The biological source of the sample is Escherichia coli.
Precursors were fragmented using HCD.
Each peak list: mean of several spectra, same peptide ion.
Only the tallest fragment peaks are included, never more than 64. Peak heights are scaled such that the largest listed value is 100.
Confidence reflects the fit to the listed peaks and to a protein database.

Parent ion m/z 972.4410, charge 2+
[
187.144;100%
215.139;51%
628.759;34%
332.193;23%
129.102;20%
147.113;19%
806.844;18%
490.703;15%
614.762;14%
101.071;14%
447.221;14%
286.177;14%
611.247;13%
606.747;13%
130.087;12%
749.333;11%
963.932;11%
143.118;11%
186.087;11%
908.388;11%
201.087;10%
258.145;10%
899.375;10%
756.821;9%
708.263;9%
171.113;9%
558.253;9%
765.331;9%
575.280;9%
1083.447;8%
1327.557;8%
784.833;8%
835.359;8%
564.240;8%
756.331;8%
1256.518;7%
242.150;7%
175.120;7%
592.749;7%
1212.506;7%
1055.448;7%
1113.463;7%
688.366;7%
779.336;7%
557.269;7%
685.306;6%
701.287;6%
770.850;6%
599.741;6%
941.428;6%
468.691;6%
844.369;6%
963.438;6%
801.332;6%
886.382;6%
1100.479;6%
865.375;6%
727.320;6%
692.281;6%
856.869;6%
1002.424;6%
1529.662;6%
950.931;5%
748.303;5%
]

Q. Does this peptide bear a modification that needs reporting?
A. Yes: a potassium ion in place of a proton on E11.

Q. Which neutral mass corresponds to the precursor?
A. Subtract 1.00728 from the m/z and multiply the result by 2: 1942.867 Da.

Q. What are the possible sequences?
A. TLAEGQNVEFEIQDGQK plus a potassium ion in place of a proton (+37.956 Da), site not determined
How sure: 0.99

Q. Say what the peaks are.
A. 187.144 a2 | 215.139 b2 | 332.193 y3 | 129.102 y1-H2O | 147.113 y1 | 101.071 Q immonium | 447.221 y4 | 286.177 b3 | 130.087 y1-NH3 | 963.932 precursor-NH3^2+ | 186.087 internal GQ | 201.087 internal AE | 258.145 y2-NH3 | 756.821 y13-NH3^2+ | 558.253 y5-NH3 | 765.331 y13^2+ | 575.280 y5 | 1327.557 y11-NH3 | 756.331 y13-H2O^2+ | 1256.518 b11 | 242.150 internal IQ | 1113.463 y9-H2O | 688.366 y6 | 557.269 y5-H2O | 963.438 precursor-H2O^2+ | 865.375 y15^2+ | 856.869 y15-NH3^2+ | 1002.424 y8 | 1529.662 y13

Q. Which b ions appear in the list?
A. b2, b3 and b11.